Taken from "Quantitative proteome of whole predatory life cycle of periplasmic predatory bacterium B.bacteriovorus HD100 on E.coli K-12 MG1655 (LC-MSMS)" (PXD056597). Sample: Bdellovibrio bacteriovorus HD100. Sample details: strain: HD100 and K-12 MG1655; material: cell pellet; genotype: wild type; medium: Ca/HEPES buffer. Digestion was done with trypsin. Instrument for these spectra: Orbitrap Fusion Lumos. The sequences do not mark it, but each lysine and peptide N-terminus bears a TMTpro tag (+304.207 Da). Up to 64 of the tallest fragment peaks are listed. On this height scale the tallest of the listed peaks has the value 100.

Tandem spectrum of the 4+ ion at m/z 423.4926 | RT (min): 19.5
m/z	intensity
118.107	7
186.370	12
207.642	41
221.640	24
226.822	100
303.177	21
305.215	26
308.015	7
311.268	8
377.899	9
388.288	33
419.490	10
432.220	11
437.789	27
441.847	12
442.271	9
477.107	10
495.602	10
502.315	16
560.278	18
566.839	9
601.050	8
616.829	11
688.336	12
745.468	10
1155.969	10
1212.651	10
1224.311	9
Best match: HKEQQEQR (99%)
Share of listed intensity explained: 38% | Cleavages seen: 6 of 7 | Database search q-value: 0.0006 | Protein match: Flagellar motor protein MotB (motB, Q6MIX5) | Position in protein: 279-286 | Organism: Bdellovibrio bacteriovorus | Observed mass: 1689.941 Da
Matched peaks: 437.789 [b2++], 305.215 [tag ion], 221.640 [b1++], 303.177 [y2], 560.278 [y4], 502.315 [b3++], 688.336 [y5], 432.220 [y3], 616.829 [y7-NH3++], 442.271 [b1], 377.899 [b4+++]